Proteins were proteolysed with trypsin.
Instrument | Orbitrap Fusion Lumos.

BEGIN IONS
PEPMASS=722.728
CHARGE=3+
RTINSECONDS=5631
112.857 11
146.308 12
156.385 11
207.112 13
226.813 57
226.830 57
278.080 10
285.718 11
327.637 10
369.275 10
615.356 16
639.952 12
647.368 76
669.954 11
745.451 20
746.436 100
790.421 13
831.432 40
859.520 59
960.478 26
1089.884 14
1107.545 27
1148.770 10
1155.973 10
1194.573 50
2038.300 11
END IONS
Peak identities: 615.36 (y(5)) | 831.43 (y(7) +SE) | 960.48 (y(8) +E) | 1107.55 (y(9) +F) | 1194.57 (y(10) +S) | 647.37 (b(4)) | 746.44 (b(5) +V) | 859.52 (b(6) +L)
First choice: (tmtpro)-GLGDVLISFESEVNNIR (confident)
Chemical formula: C89[13C]7H157N23[15N]2O31 | Monoisotopic mass: 2165.1653 Da | Explained intensity: 56% | Bonds covered: 8 of 16 | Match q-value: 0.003 | Neutral mass: 2165.162 Da | Stretches of unproven order: G1-D4, S11-E12, V13-R17